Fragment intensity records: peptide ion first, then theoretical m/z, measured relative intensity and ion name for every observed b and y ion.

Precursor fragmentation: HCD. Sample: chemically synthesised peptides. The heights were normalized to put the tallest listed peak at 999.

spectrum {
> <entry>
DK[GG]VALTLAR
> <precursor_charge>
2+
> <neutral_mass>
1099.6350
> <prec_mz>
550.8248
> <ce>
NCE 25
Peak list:
1) (175.119, 50) = y1
2) (246.156, 70) = y2
3) (358.172, 360) = b2
4) (359.240, 80) = y3
5) (457.241, 430) = b3
6) (460.288, 260) = y4
7) (493.311, 210) = y8++
8) (528.278, 110) = b4
9) (573.372, 290) = y5
10) (641.362, 110) = b5
11) (644.409, 999) = y6
12) (742.409, 40) = b6
13) (743.477, 989) = y7
14) (855.493, 30) = b7
15) (926.531, 20) = b8
}

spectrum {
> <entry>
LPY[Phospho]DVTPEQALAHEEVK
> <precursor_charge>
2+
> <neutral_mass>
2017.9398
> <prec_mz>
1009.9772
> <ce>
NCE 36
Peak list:
1) (147.113, 110) = y1
2) (211.144, 240) = b2
3) (246.181, 130) = y2
4) (375.224, 120) = y3
5) (454.174, 260) = b3
6) (504.266, 250) = y4
7) (569.201, 949) = b4
8) (641.325, 609) = y5
9) (668.269, 370) = b5
10) (712.362, 430) = y6
11) (769.317, 210) = b6
12) (825.446, 210) = y7
13) (887.390, 70) = b15++
14) (896.484, 180) = y8
15) (953.435, 80) = y16++
16) (1024.542, 130) = y9
17) (1123.471, 30) = b9
18) (1153.585, 30) = y10
19) (1250.638, 999) = y11
20) (1351.685, 280) = y12
21) (1450.754, 30) = y13
22) (1565.781, 90) = y14
}

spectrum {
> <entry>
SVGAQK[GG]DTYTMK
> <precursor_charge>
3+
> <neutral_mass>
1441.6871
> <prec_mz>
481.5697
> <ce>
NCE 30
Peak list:
1) (147.113, 649) = y1
2) (187.108, 889) = b2
3) (244.129, 160) = b3
4) (278.153, 500) = y2
5) (315.166, 80) = b4
6) (379.201, 609) = y3
7) (443.225, 80) = b5
8) (451.222, 30) = b8++
9) (500.742, 130) = y7++
10) (542.264, 350) = y4
11) (564.771, 320) = y8++
12) (583.278, 120) = b10++
13) (600.290, 739) = y9++
14) (628.801, 929) = y10++
15) (643.312, 549) = y5
16) (678.335, 70) = y11++
17) (685.363, 30) = b6
18) (758.339, 999) = y6
19) (1000.477, 609) = y7
20) (1128.535, 80) = y8
}

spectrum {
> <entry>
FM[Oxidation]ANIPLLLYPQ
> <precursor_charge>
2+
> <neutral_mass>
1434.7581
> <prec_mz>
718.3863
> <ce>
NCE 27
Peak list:
1) (147.076, 50) = y1
2) (244.129, 999) = y2
3) (295.111, 20) = b2
4) (407.193, 150) = y3
5) (480.191, 30) = b4
6) (593.275, 100) = b5
7) (803.412, 40) = b7
8) (843.497, 60) = y7
9) (916.496, 80) = b8
10) (1029.580, 90) = b9
11) (1192.643, 120) = b10
}

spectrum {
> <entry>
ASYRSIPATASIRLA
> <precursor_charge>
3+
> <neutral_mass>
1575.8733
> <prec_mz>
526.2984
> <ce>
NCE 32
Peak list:
1) (159.076, 70) = b2
2) (203.139, 40) = y2
3) (280.182, 20) = y5++
4) (283.140, 30) = b5++
5) (339.682, 30) = b6++
6) (359.240, 100) = y3
7) (388.208, 230) = b7++
8) (423.727, 50) = b8++
9) (450.269, 140) = y9++
10) (472.324, 250) = y4
11) (474.251, 50) = b9++
12) (478.241, 50) = b4
13) (559.356, 999) = y5
14) (565.273, 180) = b5
15) (628.378, 20) = y12++
16) (630.393, 659) = y6
17) (678.357, 929) = b6
18) (687.878, 60) = b13++
19) (709.909, 70) = y13++
20) (731.441, 549) = y7
21) (744.420, 80) = b14++
22) (753.425, 80) = y14++
23) (775.410, 30) = b7
24) (802.478, 270) = y8
25) (846.447, 340) = b8
26) (899.531, 170) = y9
27) (947.495, 70) = b9
}

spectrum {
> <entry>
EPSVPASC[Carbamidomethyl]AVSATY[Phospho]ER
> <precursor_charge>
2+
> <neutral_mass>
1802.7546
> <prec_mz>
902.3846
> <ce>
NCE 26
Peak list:
1) (175.119, 30) = y1
2) (304.162, 20) = y2
3) (314.135, 60) = b3
4) (413.203, 140) = b4
5) (547.191, 50) = y3
6) (648.239, 60) = y4
7) (696.287, 999) = y12++
8) (719.276, 90) = y5
9) (745.821, 60) = y13++
10) (806.308, 350) = y6
11) (837.863, 30) = y15++
12) (905.376, 110) = y7
13) (976.414, 120) = y8
14) (998.461, 10) = b10
15) (1136.444, 90) = y9
16) (1223.476, 180) = y10
17) (1294.513, 50) = y11
18) (1391.566, 909) = y12
}